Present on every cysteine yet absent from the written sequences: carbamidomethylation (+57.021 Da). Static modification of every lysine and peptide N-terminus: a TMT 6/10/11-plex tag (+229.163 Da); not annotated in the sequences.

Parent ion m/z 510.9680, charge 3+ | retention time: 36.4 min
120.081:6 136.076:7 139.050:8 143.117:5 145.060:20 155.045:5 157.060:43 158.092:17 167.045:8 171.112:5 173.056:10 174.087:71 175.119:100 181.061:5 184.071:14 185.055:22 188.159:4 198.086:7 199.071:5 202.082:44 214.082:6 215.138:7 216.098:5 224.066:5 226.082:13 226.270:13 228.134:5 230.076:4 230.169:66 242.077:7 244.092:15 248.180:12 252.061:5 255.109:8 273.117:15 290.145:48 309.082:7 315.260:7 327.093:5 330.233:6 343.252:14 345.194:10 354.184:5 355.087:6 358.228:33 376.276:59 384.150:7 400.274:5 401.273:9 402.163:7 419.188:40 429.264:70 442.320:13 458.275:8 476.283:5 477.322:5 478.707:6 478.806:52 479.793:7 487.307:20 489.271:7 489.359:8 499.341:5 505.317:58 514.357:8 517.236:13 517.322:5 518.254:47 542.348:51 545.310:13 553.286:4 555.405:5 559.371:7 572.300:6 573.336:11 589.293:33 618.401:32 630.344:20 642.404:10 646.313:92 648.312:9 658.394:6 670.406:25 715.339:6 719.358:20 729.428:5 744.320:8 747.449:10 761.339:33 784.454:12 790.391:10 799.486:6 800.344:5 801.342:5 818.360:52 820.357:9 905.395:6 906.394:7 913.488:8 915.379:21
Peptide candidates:
- QALQNELEK | 99%
Chemical formula: C61[13C]8H117N15[15N]2O21; Monoisotopic mass: 1529.8819 Da; Cleavages seen: 8 of 8; Source protein: Microtubule cross-linking factor 3 (MTCL3, Q5TF21); Residues: 484-492; Species: Homo sapiens
Peak labels: 230.169 (tag ion); 330.233 (a(1)); 358.228 (b(1)); 376.276 (y(1)); 401.273 (a(2)); 429.264 (b(2)); 487.307 (y(2)-H2O); 505.317 (y(2)); 514.357 (a(3)); 542.348 (b(3)); 618.401 (y(3)); 670.406 (b(4)); 729.428 (y(4)-H2O); 747.449 (y(4)); 784.454 (b(5)); 913.488 (b(6))

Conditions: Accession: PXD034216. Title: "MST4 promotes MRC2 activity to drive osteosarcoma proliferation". Sampled organism(s): Homo sapiens. Sample details: strain: SaOS-2; material: osteosarcoma cells; tmt mix: MST4 overexpression and empty vector control, three replicates each. The protease here was trypsin. Mass spectrometer: Orbitrap Fusion. Fragmentation method: HCD.